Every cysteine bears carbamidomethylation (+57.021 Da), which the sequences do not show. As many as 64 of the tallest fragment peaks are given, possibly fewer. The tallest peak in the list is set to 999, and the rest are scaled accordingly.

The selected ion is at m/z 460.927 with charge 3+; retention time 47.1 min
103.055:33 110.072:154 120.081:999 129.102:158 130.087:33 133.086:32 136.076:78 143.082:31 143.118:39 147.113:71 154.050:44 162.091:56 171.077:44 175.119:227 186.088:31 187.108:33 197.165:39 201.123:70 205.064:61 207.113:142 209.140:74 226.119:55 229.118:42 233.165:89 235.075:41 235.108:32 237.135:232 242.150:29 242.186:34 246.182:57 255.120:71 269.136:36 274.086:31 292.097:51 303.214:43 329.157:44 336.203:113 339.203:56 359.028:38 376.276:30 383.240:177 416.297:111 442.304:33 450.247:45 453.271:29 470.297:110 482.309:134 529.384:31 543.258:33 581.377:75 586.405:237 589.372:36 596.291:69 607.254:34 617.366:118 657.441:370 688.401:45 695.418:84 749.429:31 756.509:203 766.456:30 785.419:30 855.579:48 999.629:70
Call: FSM[Oxidation]GSVVAGLLKR
ID confidence: 99%
Lower-ranked matches: none close
Formula: C61H105N17O17S | Calculated mass: 1379.7595 Da | Bond coverage: 10 of 12 | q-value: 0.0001 | Protein match: Complex I assembly factor ACAD9, mitochondrial (ACAD9, Q9H845) | Taxon: Homo sapiens | Measured neutral mass: 1379.759 Da | Stretches of unproven order: F1-S2, G4-S5
Ion assignments: 120.081 is immonium F, 175.119 is y_1, 187.108 is SV internal, 205.064 is M[Oxidation]G internal, 207.113 is a_2, 235.075 is SM[Oxidation] internal, 235.108 is b_2, 242.150 is AGL internal, 274.086 is SM[Oxidation]G-H2O internal, 292.097 is SM[Oxidation]G internal, 303.214 is y_2, 416.297 is y_3, 529.384 is y_4, 586.405 is y_5, 607.254 is b_6-H2O, 657.441 is y_6, 756.509 is y_7, 855.579 is y_8, 999.629 is y_10
Likely co-fragmented peptide: KLDLFANVVHVK/3 at m/z 461.61, with 147.113 is y_1, 242.186 is b_2, 246.182 is y_2, 383.240 is y_3, 470.297 is b_4, 482.309 is y_4, 581.377 is y_5, 617.366 is b_5, 688.401 is b_6, 695.418 is y_6, 766.456 is y_7

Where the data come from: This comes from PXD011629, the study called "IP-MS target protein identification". Sample conditions: material: SDS-PAGE gel band of immunoprecipitate; treatment: immunoprecipitation with monoclonal antibody; extract: antibody pull-down, in-gel digest. Peptides were generated by digestion with trypsin. Frag. method: HCD.